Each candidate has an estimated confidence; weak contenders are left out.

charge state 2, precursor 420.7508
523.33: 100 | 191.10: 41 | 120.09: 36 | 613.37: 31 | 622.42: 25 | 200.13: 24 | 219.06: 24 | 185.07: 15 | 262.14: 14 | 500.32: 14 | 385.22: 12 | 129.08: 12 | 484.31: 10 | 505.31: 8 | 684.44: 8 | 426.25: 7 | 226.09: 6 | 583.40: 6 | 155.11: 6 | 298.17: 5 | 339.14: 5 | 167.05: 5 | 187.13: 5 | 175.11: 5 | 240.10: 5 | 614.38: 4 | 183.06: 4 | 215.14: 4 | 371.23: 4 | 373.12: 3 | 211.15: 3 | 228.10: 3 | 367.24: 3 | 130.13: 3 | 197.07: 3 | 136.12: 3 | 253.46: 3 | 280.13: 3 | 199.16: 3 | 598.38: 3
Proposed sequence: AFVPQLR(+10.01) (firm)
PTMs: a heavy SILAC label on R7 | Molecular formula: C33[13C]6H63N7[15N]4O9 | Monoisotopic mass: 839.4893 Da | Intensity explained: 62% | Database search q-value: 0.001 | Protein match: SWI/SNF-related matrix-associated actin-dependent regulator of chromatin subfamily A member 4 (SMARCA4, P51532) | Protein's organism: Homo sapiens | Measured neutral mass: 839.487 Da | Residues the ladder does not order: none
Ions assigned:
ion	m/z
Imm-F	120.09
y1-H2O+	167.05
y1+	185.07
a2+	191.10
b2+	219.06
y4++	262.14
y2-H2O+	280.13
y2+	298.17
y6++	385.22
y3+	426.25
y4-H2O+	505.31
y4+	523.33
y5+	622.42

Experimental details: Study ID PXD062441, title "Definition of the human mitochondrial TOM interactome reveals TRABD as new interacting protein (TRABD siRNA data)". The sample was obtained from Homo sapiens. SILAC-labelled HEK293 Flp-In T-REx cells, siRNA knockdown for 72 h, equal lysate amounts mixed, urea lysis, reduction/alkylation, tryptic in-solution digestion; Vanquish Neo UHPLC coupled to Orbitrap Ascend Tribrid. Experimental condition: strain: HEK293 Flp-In T-REx; material: whole cell lysate; medium: SILAC DMEM high glucose with 10% dialyzed FBS; time: 72 h after siRNA transfection; silac mix: TRABD siRNA versus non-targeting siRNA. The digest was prepared with trypsin. Acquired on Orbitrap Ascend with HCD. MS2 resolution: low (0.5 m/z tolerance).